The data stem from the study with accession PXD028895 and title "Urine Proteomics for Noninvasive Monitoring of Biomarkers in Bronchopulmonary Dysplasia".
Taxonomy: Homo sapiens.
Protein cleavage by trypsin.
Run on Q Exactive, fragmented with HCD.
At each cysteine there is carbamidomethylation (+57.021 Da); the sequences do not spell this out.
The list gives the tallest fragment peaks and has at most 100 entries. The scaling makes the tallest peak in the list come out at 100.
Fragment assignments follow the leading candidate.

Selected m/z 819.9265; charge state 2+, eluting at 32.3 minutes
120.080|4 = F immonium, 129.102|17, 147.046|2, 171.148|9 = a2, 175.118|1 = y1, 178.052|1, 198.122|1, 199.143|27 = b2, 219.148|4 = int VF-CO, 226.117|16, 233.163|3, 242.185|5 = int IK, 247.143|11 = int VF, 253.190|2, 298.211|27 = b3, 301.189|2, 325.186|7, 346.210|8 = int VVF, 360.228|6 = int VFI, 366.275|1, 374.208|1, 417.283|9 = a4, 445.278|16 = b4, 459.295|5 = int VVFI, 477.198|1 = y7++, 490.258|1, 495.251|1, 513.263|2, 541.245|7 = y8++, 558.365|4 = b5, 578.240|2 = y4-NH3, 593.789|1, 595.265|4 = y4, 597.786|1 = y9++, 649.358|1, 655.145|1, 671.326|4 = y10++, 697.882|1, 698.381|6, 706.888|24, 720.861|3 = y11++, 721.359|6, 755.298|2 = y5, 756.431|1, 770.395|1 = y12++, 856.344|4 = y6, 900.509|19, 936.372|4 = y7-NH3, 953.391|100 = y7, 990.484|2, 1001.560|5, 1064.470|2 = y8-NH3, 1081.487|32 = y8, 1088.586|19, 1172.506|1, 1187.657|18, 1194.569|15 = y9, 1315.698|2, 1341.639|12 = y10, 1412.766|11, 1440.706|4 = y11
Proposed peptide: VVVFIKPTCPYCR (secure)
PTMs: only the fixed ones
Formula: C75H119N19O18S2
Calculated monoisotopic mass: 1637.8422 Da
Error: -2.3 ppm
Intensity explained: 66%
Backbone bonds with an ion: 10 of 12
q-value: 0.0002
Protein's organism: Homo sapiens
Observed mass: 1637.838 Da
Probable co-eluting peptide: KVPQVSTPTLVEVSR [z=2] - y4 490.258, y8 900.509, y9 1001.560, y10 1088.586, y11 1187.657, y13 1412.766